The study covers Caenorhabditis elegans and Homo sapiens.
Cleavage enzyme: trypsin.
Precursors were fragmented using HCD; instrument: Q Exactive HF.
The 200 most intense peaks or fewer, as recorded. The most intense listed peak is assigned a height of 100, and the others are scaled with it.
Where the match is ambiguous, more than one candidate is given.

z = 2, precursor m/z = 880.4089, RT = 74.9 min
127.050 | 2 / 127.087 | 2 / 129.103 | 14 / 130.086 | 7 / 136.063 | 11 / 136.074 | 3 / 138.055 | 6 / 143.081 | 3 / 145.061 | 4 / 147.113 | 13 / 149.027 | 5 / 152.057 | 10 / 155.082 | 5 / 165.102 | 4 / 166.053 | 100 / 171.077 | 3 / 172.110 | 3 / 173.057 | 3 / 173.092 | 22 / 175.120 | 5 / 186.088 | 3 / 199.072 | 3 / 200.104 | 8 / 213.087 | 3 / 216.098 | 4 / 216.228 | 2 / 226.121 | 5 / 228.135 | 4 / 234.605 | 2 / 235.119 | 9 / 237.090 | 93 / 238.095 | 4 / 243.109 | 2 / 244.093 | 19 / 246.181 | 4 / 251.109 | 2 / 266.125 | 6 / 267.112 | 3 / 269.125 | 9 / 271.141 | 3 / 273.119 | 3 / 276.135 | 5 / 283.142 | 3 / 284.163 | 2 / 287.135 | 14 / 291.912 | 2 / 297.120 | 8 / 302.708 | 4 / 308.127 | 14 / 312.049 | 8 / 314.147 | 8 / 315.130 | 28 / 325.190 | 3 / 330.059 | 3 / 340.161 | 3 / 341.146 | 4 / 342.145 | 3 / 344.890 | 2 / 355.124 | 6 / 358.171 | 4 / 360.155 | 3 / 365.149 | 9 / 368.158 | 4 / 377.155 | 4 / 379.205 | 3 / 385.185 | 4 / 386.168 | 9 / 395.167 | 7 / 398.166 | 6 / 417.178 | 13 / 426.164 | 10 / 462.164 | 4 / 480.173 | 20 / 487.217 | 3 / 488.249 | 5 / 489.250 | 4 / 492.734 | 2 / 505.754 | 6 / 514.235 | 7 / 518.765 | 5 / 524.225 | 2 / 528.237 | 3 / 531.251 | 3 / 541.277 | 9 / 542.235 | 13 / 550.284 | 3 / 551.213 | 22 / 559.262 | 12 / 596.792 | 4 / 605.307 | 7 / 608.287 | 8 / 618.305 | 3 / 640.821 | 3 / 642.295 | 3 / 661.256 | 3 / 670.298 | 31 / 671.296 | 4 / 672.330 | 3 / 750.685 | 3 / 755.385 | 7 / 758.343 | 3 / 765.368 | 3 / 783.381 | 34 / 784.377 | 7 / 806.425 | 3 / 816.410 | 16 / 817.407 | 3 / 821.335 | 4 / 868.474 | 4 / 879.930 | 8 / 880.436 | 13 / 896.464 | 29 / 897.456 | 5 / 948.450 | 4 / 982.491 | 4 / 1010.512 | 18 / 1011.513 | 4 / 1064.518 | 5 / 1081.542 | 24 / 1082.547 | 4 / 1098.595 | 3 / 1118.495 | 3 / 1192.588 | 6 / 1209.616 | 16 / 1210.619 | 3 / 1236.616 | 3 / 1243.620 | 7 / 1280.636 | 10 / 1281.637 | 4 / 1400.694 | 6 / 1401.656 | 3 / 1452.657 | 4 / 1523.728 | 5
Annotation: y1 +M[Oxidation] (166.053); y2 +A (237.090); y3 +A (308.127); y4 +G (365.149); y5 +N[Deamidated] (480.173); y6 +A (551.213); b2 +FQ (276.135); b4 +EH (542.235); b5 +Q (670.298); b6 +L (783.381); b7 +L (896.464); b8 +N (1010.512); b8^2+ (505.754); b9 +A (1081.542); b9^2+ (541.277); b10 +Q (1209.616); b10^2+ (605.307); b11 +A (1280.636); b11^2+ (640.821); b14 +N[Deamidated]GA (1523.728); y2-CH4SO (173.092); y6-CH4SO (487.217); b4-H2O (524.225); b6-H2O (765.368); b9-NH3 (1064.518); b10-NH3 (1192.588); b10-NH3^2+ (596.792); a5 (642.295); a6 (755.385); a7 (868.474); internal AA (143.081); internal N[Deamidated]G-CO (145.061); internal AQ-CO (172.110); internal N[Deamidated]G (173.057); internal NA (186.088); internal AQ (200.104); internal LN (228.135); internal AN[Deamidated]G (244.093); internal HQ (266.125); internal AQA (271.141); internal NAQ (314.147); internal QAN[Deamidated] (315.130); internal QEH-H2O (377.155); internal NAQA (385.185); internal AQAN[Deamidated] (386.168); internal QEH (395.167); y2 isotope (238.095); b5 isotope (671.296); b6 isotope (784.377); b8 isotope (1011.513); b9 isotope (1082.547); b10 isotope (1210.619); b11 isotope (1281.637)
Assignment: FQEHQLLNAQAN[Deamidated]GAAM[Oxidation]
Confidence: near certain
Monoisotopic mass: 1758.7995 Da | Precursor error: +2.1 ppm | Intensity explained: 62% | Protein: Isoform b of Mitochondrial import inner membrane translocase subunit Tim9 (tin-9.1, Q17754-2) | Residues: 63-78